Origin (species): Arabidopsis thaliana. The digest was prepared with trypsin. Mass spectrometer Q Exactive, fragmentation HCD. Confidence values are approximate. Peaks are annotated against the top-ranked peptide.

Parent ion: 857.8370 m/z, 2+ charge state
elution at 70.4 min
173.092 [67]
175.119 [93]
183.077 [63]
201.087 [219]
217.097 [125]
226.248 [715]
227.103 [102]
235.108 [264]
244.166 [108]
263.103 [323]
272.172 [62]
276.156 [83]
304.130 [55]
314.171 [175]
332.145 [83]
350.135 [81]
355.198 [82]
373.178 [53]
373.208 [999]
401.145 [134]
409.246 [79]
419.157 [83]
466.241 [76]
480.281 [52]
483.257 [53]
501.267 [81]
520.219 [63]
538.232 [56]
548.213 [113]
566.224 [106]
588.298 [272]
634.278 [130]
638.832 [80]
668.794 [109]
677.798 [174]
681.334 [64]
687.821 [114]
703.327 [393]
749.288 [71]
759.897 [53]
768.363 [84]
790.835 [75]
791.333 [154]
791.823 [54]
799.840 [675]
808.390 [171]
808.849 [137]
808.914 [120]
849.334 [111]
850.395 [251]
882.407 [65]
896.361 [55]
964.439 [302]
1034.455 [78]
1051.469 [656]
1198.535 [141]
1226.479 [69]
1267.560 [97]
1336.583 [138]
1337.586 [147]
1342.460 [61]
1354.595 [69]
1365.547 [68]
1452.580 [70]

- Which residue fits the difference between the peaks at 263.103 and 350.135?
  A difference of 87.032 is observed; it matches serine (S), residue mass 87.032.

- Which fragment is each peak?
  276.16 y(2); 373.21 y(3); 501.27 y(4); 588.30 y(5); 703.33 y(6); 850.40 y(7); 964.44 y(8); 1051.47 y(9); 1198.54 y(10); 1365.55 y(11); 1452.58 y(12); 263.10 b(2); 350.14 b(3); 1342.46 b(11); 355.20 y(3)-H2O; 483.26 y(4)-H2O; 1267.56 y(11)-H3PO4; 634.28 y(11)-H3PO4 2+; 1354.60 y(12)-H3PO4; 677.80 y(12)-H3PO4 2+; 419.16 b(4)-H3PO4; 566.22 b(5)-H3PO4; 235.11 a(2); 808.85 precursor-H3PO4 2+; 227.10 internal PE

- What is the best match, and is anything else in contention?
  FDSS[Phospho]FSNFDSQPEK (prob. 98%)